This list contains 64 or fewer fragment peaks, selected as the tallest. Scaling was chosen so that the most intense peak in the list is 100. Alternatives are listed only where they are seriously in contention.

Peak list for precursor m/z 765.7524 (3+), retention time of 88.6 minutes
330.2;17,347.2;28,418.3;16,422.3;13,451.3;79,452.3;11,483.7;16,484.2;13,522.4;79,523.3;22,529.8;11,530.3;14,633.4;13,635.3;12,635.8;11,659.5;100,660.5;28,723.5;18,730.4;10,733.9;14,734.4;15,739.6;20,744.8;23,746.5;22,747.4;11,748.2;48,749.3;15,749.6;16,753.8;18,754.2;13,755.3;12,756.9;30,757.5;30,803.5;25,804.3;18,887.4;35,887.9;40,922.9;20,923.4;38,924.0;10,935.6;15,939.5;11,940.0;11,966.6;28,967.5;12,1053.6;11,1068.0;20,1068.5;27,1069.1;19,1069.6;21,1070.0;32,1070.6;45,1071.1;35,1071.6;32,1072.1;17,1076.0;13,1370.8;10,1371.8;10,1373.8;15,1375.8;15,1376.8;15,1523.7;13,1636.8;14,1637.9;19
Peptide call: [TMTpro]-ISQLGYSC[Carbamidomethyl]FYIHAK[TMTpro] 0.99
Formula: C94[13C]14H165N21[15N]4O27S
Theoretical neutral mass: 2294.2379 Da
Share of listed intensity explained: 41%
From protein: Probable ATP-dependent RNA helicase DDX6 (DDX6, P26196)
Residues: 354-367
Measured neutral mass: 2294.235 Da
Labelled peaks:
659.5  y(3)
522.4  y(2)
451.3  y(1)
887.9  b(12)^2
923.4  b(13)^2
966.6  b(6)
660.5  y(3) 13C
803.5  b(5)
523.3  y(2) 13C
746.5  b(4)
418.3  b(1)
935.6  y(5)
1636.8  b(11)
1523.7  b(10)
633.4  b(3)
967.5  b(6) 13C
939.5  y(13)^2
452.3  y(1) 13C
747.4  b(4) 13C
1053.6  b(7)

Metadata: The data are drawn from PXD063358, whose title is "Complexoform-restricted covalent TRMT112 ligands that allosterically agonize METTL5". The sample was sourced from Homo sapiens. Conditions of this sample: strain: Ramos; material: cells; extract: streptavidin enrichment of probe-labelled proteins (protein-directed ABPP); method: TMT multiplex, MS3, Orbitrap; multiplexed conditions: DMSO or competitors FWG-1A, FWG-1B, FWG-2A, FWG-2B (50 µM, 3 h) followed by alkyne probes FWG-3A, FWG-3B, FWG-4A, FWG-4B (10 µM, 1 h); fraction: 01. Proteins were cut into peptides with trypsin. The experiment used CID for fragmentation. Low-resolution MS/MS; allow 0.5 m/z on fragment masses.